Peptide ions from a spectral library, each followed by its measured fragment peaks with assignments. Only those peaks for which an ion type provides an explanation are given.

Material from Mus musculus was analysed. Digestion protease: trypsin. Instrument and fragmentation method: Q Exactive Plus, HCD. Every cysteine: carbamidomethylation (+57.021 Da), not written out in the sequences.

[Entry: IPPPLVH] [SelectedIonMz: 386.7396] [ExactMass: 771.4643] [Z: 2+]
      m/z        RA     label
=============================
   70.066     1.000 immonium P
   72.081     0.057 immonium V
   86.097     0.944 immonium L/I
  110.071     0.106 immonium H
  156.076     0.297      y(1)
  167.118     0.032 internal PP-CO
  183.149     0.273      a(2)
  195.112     0.056 internal PP
  211.144     0.181      b(2)
  233.144     0.035    y(4)++
  255.144     0.088      y(2)
  281.670     0.333    y(5)++
  308.197     0.083      b(3)
  310.212     0.049 internal PLV
  330.197     0.490    y(6)++
  405.249     0.032      b(4)
  407.265     0.222 internal PPLV
  465.281     0.241      y(4)
  504.318     0.074 internal PPPLV
  562.333     0.597      y(5)
  659.388     0.048      y(6)
Certainty: very high, 98%

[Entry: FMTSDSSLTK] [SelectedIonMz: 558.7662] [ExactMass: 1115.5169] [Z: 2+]
      m/z        RA     label
=============================
   84.081     0.296 immonium K-NH3
   86.097     0.884 immonium L/I
  104.053     0.148 immonium M
  120.081     0.881 immonium F
  129.102     0.396  y(1)-H2O
  130.086     0.119  y(1)-NH3
  147.112     0.232      y(1)
  173.128     0.118 internal SL-CO
  183.112     0.088 internal SL-H2O
  197.128     0.067 internal LT-H2O
  201.123     0.112 internal SL
  215.138     0.085 internal LT
  248.160     0.153      y(2)
  251.121     1.000      a(2)
  279.115     0.180      b(2)
  361.245     0.066      y(3)
  448.278     0.052      y(4)
  476.226     0.074 y(9)-H2O++
  535.309     0.176      y(5)
  650.333     0.117      y(6)
  737.366     0.299      y(7)
  820.399     0.098  y(8)-H2O
  838.413     0.956      y(8)
  951.439     0.061  y(9)-H2O
  969.453     0.140      y(9)
Certainty: very high, 99%

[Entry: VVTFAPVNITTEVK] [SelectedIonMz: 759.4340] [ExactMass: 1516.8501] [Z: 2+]
      m/z        RA     label
=============================
  120.081     1.000 immonium F
  129.102     0.485  y(1)-H2O
  130.086     0.137  y(1)-NH3
  147.112     0.230      y(1)
  171.149     0.359      a(2)
  199.144     0.250      b(2)
  282.180     0.197  b(3)-H2O
  300.191     0.124      b(3)
  311.171     0.126 internal PVN
  320.158     0.161 internal TFA
  500.786     0.139    y(9)++
  577.319     0.171      y(5)
  804.453     0.157      y(7)
 1000.568     0.995      y(9)
 1071.609     0.304     y(10)
 1319.725     0.178     y(12)
Certainty: very high, 99%

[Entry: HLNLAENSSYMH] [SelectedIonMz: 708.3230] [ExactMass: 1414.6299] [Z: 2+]
      m/z        RA     label
=============================
  102.055     0.074 immonium E
  110.071     1.000 immonium H
  136.076     0.374 immonium Y
  156.076     0.676      y(1)
  200.139     0.065 internal LN-CO
  223.155     0.517      a(2)
  228.134     0.097 internal LN
  251.150     0.521      b(2)
  287.115     0.173      y(2)
  347.184     0.192  b(3)-H2O
  365.192     0.121      b(3)
  549.312     0.079      b(5)
  678.354     0.067      b(6)
  938.368     0.117      y(8)
  948.461     0.079  b(9)-H2O
 1101.526     0.066     a(10)
 1111.513     0.088 b(10)-H2O
 1129.516     0.067     b(10)
 1261.556     0.068 y(11)-NH3
Certainty: very high, 99%